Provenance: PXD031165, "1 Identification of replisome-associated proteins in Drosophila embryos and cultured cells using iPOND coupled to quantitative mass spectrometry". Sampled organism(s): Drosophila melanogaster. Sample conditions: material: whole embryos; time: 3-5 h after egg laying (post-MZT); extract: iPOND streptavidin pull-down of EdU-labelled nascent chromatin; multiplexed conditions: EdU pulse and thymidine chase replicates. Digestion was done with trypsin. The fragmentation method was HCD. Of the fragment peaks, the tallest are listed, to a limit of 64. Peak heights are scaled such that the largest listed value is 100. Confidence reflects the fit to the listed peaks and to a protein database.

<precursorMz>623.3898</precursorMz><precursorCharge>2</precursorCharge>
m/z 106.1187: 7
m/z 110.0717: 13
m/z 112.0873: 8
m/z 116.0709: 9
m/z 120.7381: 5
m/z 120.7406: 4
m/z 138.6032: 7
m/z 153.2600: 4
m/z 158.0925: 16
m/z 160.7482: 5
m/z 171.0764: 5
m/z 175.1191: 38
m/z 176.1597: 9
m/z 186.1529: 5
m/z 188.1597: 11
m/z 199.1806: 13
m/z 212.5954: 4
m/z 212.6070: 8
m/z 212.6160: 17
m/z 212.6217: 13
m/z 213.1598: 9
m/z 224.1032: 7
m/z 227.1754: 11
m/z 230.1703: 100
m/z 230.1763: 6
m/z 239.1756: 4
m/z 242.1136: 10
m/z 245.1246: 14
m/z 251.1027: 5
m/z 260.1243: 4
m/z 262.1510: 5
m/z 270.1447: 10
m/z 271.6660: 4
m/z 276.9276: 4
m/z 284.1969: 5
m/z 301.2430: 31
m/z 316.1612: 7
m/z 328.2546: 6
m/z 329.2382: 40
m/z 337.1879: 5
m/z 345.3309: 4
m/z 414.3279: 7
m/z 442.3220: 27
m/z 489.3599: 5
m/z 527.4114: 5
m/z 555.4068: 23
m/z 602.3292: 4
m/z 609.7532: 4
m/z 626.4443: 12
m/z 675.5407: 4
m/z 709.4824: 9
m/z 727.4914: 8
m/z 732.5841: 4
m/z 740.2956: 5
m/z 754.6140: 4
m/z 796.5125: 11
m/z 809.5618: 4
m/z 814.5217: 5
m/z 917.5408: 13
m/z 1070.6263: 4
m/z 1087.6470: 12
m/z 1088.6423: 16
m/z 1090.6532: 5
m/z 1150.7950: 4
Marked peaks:
ion	m/z
y1	175.1191
y2	262.1510
y9	917.5408
b1	329.2382
b2	442.3220
b3	555.4068
b4	626.4443
b5	727.4914
b6	814.5217
y1-NH3	158.0925
y2-NH3	245.1246
y3-NH3	316.1612
y6-H2O	602.3292
y7-H2O++	337.1879
b5-H2O	709.4824
b6-H2O	796.5125
a1	301.2430
a2	414.3279
a3	527.4114
int LI-CO	199.1806
int LI	227.1754
int ATS-H2O	242.1136
int ATS	260.1243
Imm-R-NH3	112.0873
intact tag	230.1703
Interpretation: (+229.16)-VLIATSVASR - almost certain, 99%
Molecular formula: C52[13C]4H101N14[15N]O16 | Calculated mass: 1244.7655 Da | Mass error: -0.4 ppm | Share of listed intensity explained: 62% | Bonds covered: 8 of 9 | Protein: ATP-dependent RNA helicase vasa (vas, P09052) | Organism: Drosophila melanogaster | Neutral mass: 1244.765 Da